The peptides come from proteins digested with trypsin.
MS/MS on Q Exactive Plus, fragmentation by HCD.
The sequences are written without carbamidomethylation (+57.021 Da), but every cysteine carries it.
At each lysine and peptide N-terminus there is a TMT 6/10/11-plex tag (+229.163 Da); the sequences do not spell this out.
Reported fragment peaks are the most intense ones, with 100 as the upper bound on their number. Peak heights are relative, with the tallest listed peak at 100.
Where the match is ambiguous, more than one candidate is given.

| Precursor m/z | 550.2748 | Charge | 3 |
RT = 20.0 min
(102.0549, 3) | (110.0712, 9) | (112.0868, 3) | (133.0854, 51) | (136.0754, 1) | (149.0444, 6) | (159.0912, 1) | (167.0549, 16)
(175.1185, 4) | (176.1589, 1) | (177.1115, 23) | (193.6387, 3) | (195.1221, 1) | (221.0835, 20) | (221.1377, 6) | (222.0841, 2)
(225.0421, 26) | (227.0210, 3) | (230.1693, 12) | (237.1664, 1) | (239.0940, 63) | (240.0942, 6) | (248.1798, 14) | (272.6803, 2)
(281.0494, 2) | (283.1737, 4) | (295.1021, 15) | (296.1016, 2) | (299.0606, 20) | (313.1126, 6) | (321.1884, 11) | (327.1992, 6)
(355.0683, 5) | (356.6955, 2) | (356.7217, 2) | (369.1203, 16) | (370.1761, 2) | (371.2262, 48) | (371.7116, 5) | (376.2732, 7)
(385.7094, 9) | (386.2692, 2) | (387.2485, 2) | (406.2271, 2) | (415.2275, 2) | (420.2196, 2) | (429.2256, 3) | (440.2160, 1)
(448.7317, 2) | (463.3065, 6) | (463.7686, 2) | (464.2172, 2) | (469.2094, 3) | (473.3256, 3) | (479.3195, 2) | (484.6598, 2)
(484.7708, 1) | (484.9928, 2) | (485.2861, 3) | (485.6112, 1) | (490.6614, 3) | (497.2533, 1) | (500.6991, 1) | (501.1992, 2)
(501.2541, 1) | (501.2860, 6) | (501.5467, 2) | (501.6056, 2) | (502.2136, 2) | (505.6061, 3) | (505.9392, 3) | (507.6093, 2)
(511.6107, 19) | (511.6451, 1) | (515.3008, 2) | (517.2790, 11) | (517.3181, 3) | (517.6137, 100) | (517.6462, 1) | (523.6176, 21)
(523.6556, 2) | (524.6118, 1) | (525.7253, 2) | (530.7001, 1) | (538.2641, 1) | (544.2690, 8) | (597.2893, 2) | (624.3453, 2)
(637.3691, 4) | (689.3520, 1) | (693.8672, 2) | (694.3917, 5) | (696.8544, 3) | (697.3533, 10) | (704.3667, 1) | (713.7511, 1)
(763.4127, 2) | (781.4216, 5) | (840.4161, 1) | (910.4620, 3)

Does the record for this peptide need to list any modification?
Yes, this peptide has phosphorylation on S3.

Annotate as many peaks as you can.
- y1, 376.2732
- y2, 463.3065
- y4, 637.3691
- y5, 694.3917
- y6, 781.4216
- y7, 910.4620
- b1, 386.2692
- b1^2, 193.6387
- b3^2, 370.1761
- y6-18, 763.4127
- b3-98^2, 321.1884
- b4-98^2, 385.7094
- b5-98^2, 429.2256
- b5-18^2, 469.2094
- b7-98^2, 501.2541
- parent-98^3, 517.6137
- parent-18^3, 544.2690
- imm(E), 102.0549
- imm(R-17), 112.0868
- imm(W), 159.0912
- whole tag, 230.1693

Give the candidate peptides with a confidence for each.
RWS(+79.97)ESGSSSK
Confidence in the match: very strong, 99%

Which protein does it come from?
Microtubule-associated tumor suppressor 1 homolog A (mtus1a, A0A140LH04), residues 430 to 439.

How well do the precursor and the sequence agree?
The calculated value is m/z 550.2747, and the resulting error is +0.1 ppm.

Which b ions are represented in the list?
b1 and b3.